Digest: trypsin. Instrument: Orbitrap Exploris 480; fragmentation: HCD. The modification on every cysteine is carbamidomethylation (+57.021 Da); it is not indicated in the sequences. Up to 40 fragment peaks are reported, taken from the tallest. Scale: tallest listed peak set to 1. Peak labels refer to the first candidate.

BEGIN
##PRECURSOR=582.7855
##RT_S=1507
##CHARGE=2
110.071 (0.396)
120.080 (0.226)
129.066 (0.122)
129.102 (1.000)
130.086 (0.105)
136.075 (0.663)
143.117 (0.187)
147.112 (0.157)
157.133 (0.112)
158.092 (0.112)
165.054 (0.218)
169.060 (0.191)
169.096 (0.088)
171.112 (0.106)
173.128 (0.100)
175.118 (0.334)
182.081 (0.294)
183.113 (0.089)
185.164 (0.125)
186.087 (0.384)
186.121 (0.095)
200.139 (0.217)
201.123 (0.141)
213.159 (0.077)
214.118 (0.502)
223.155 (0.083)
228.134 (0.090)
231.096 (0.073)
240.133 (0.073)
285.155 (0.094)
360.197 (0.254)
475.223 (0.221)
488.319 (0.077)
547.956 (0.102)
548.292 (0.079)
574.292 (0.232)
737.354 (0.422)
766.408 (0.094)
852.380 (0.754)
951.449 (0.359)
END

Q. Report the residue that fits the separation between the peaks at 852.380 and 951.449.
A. Measured gap 99.069 versus residue mass 99.068: a match to valine (V).

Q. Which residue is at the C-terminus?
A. Arginine (R).

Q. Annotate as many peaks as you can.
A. 136.075 -> imm(Y) | 158.092 -> y1-17 | 175.118 -> y1 | 186.087 -> int. AN | 186.121 -> a3 | 214.118 -> b3 | 360.197 -> y3 | 475.223 -> y4 | 574.292 -> y5 | 737.354 -> y6 | 852.380 -> y7 | 951.449 -> y8

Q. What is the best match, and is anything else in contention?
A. GGVVDYVDANR (high, 99%)

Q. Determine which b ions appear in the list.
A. b3.

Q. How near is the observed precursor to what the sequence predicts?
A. A theoretical m/z of 582.7858 puts the error at -0.6 ppm.

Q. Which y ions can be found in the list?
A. y1, y3, y4, y5, y6, y7 and y8.

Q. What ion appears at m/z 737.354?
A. m/z 737.354 is identified as y6, representing the last 6 residues (YVDANR), charge 1+.